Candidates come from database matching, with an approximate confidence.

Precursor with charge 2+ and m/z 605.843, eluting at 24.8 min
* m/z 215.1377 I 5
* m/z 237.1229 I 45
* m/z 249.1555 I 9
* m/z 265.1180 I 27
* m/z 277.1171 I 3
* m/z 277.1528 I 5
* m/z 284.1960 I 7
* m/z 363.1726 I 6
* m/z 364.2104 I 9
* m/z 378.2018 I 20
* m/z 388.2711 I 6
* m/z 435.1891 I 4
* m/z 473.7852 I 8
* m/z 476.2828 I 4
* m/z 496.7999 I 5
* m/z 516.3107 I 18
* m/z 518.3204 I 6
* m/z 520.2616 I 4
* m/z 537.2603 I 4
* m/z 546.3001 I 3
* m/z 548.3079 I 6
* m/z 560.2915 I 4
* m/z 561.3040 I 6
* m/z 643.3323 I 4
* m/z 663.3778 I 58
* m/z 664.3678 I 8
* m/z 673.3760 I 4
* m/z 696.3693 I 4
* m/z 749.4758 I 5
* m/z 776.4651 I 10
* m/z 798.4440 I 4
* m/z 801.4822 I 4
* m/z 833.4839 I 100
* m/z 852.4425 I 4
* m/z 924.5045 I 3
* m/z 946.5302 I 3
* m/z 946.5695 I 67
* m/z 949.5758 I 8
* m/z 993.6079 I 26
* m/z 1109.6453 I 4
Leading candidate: TYLGLFELVR [99%]
Intensity explained: 71%
Bond coverage: 6 of 9
Protein: Probable ERAD-associated E3 ubiquitin-protein ligase ASI1 (ASI3, P53983)
Measured neutral mass: 1209.671 Da
Residues whose order the peaks leave open: E7-R10
Labelled peaks:
y7	833.4839
y8	946.5695
y5	663.3778
a2	237.1229
b2	265.1180
b3	378.2018
y4	516.3107
y6	776.4651
y8++	473.7852
internal LGL	284.1960
b5	548.3079
internal YL	277.1528
y9	1109.6453
internal FE	277.1171

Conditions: This one is from Saccharomyces cerevisiae. Isolated vacuoles digested with the iST kit; label-free DDA-PASEF on a timsTOF Pro; searched against UniProt yeast with PEAKS Studio X at 1% FDR. Recorded for this sample: strain: BY4741; material: isolated vacuoles; genotype: vps35 deletion; time: stationary phase. Digested with trypsin. Which instrument? timsTOF Pro.